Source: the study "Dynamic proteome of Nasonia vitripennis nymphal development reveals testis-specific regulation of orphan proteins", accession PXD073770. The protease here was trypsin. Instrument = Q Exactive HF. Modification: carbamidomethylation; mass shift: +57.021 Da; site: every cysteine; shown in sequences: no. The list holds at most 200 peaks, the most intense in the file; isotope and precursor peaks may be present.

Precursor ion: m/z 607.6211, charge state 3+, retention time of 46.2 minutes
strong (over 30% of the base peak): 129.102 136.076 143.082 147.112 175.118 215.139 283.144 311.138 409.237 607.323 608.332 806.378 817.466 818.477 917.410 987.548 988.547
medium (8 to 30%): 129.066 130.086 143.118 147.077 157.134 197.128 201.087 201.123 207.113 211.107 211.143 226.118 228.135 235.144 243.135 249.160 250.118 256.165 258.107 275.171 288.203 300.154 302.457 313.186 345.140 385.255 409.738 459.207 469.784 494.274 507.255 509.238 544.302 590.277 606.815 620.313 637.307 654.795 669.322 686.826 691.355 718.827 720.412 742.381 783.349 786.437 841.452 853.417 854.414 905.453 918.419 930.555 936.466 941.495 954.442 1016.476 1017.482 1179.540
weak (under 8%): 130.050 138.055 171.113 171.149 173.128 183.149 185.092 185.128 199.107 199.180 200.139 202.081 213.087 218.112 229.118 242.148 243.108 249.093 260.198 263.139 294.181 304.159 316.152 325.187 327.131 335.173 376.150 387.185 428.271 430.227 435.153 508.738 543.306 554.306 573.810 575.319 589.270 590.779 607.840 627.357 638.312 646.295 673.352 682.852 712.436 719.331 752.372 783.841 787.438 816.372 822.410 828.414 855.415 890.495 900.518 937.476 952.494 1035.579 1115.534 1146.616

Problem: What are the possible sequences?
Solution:
* AAIEGAEYVTM[Oxidation]DHLER (99%)

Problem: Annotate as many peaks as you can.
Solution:
immonium Y: 136.076
y7: 917.410
y1: 175.118
b2: 143.082
y12^2: 718.827
y8: 1016.476
y9^2: 590.277
y7-CH4SO: 853.417
y7-CH4SO iso1: 854.414
y7 iso1: 918.419
y5: 669.322
y9: 1179.540
b3: 256.165
y13^2: 783.349
y8 iso1: 1017.482
int. EGA: 258.107
y10^2: 654.795
y12-CH4SO^2: 686.826
int. IEG: 300.154
y7^2: 459.207
y12^2 iso1: 719.331
y7-CH4SO iso2: 855.415
y9^2 iso1: 590.779
y4: 554.306
y6: 816.372
y5^2: 335.173
y10-NH3^2: 646.295
y8^2: 508.738
y2: 304.159

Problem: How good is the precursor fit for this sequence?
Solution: We calculate m/z 607.6210, so the error is +0.2 ppm.

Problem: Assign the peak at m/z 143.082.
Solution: m/z 143.082 is b2: the first 2 residues (AA), charge 1+.

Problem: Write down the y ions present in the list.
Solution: y1, y2, y4, y5, y6, y7, y8, y9, y10, y12 and y13.